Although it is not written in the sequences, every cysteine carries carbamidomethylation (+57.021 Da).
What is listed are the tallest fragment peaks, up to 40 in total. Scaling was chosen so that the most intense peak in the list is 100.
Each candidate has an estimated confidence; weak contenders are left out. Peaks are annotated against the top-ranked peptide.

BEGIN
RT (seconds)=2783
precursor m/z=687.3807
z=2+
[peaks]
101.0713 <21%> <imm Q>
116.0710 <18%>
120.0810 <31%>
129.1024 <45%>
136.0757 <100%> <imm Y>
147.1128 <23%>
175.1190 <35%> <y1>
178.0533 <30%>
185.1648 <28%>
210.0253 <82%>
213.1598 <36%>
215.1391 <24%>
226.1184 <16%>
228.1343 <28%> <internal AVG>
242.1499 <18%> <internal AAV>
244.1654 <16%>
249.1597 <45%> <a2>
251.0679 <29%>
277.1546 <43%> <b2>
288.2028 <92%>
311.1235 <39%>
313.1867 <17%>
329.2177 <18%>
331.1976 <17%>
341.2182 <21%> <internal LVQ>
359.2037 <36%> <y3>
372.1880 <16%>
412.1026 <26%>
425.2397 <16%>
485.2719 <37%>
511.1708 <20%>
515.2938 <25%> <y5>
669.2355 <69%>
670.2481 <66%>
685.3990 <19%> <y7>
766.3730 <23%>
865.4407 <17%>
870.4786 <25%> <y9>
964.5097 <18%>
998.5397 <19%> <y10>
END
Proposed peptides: {"YLVQNAAVGVPSR": 0.99}
Mods: none
Matched intensity: 33%
Bond coverage: 7 of 12
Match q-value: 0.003
Protein match: Radical SAM core domain-containing protein (PLOB_00012781, A0ABN8R0F5)
Location: 155-167
Order not shown by the fragments: Y1-L2, N5-A6, A7-V8, G9-V10, P11-S12

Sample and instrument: Source organism: Porites lobata. Experimental condition: material: coral fragment; extract: host S9 post-mitochondrial protein fraction, tryptic digest. The protein sample was treated with trypsin for digestion. Fragmentation by HCD; spectra measured on Q Exactive.